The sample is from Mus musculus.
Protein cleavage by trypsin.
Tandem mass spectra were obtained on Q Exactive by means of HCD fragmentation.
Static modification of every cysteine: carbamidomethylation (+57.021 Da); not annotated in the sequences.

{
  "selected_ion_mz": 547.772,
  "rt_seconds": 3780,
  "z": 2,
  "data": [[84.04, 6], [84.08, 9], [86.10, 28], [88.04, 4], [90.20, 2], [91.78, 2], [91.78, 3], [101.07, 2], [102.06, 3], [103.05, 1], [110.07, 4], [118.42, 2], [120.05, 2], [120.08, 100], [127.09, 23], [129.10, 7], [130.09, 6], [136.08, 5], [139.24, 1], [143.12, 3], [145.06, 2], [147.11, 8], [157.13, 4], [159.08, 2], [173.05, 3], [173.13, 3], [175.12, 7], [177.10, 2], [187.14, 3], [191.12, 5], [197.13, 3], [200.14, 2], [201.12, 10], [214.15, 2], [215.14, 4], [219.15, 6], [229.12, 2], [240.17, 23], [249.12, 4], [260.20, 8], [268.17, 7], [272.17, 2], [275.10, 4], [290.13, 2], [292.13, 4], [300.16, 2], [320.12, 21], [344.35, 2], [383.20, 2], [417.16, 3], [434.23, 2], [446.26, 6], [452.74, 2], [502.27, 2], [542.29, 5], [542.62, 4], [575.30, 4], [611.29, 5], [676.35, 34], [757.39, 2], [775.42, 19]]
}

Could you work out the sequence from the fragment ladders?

Precursor at m/z 547.772 and 2+, hence neutral mass 1093.529 Da.

The y-ion series, read from the C-terminus, with a start of 19.018 (water plus a proton):
y1 147.11: +128.09 = K
y2 260.20: +113.09 = L/I
y ion 446.26: +186.06 = a gap (could be W, or A + D, or E + G, in either order)
y ion 575.30: +129.04 = E
y ion 676.35: +101.05 = T
y ion 775.42: +99.07 = V
Subtract the last y ion from the whole peptide (MH+): 319.12 = a gap, not read here

b ions in order from the N-terminus, measured from a proton (1.007):
b2 173.05: +172.04 = a gap (could be D + G, in either order)
b3 320.12: +147.07 = F

Partial sequence: <gap 172.04>FVTE<gap 186.06>LK. Each L may be isoleucine.

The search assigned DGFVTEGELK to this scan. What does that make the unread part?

172.04 Da is DG, whose residues add up to 172.048.
186.06 Da is GE, whose residues add up to 186.064.
Calculated mass 1093.529 Da; observed 1093.529 Da.

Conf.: 99%
Peak assignments: y1 (147.11); y2 (260.20); y4 (446.26); y5 (575.30); y6 (676.35); y7 (775.42); b2 (173.05); b3 (320.12); y1-H2O (129.10); y1-NH3 (130.09); y8-H2O++ (452.74); a1 (88.04); a2 (145.06); a3 (292.13); internal VT-CO (173.13); internal VT (201.12); internal TEGE (417.16); E-H2O immonium (84.04); K-NH3 immonium (84.08); L/I immonium (86.10); E immonium (102.06); F immonium (120.08)